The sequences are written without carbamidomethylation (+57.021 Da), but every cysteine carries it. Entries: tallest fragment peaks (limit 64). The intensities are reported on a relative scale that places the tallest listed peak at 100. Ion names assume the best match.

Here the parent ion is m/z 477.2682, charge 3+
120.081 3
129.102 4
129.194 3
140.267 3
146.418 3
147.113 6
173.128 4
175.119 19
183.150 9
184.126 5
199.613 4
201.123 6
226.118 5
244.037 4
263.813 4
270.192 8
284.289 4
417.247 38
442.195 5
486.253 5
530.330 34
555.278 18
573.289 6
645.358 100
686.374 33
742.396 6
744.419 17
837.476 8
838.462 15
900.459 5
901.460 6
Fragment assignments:
ion	m/z
y1	175.119
y3	417.247
y4	530.330
y5	645.358
y6	744.419
b4	486.253
b5	573.289
b6	686.374
b8	900.459
b2-H2O	226.118
b5-H2O	555.278
int(IS-CO)	173.128
int(IS)	201.123
b8 isotope	901.460
Candidate: KN(+0.98)EISLVDLIER
Chance of being right: 90%
Competing matches: -
Formula: C62H108N16O22
Theoretical neutral mass: 1428.7824 Da
Precursor mass error: +0.3 ppm
Explained intensity: 76%
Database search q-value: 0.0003
Order not fixed by the main ion series: K1-I4, I10-E11

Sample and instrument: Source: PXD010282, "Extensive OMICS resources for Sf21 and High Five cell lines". Organisms in this study: Spodoptera frugiperda and Trichoplusia ni. Conditions of this sample: strain: High Five; material: cells; extract: tryptic peptides, high pH reversed-phase prefractionated; method: MaxQuant Andromeda peak list, HCD FTMS. Protease for the digest: trypsin. Charge deconvolution was applied to those fragments whose charge was readable.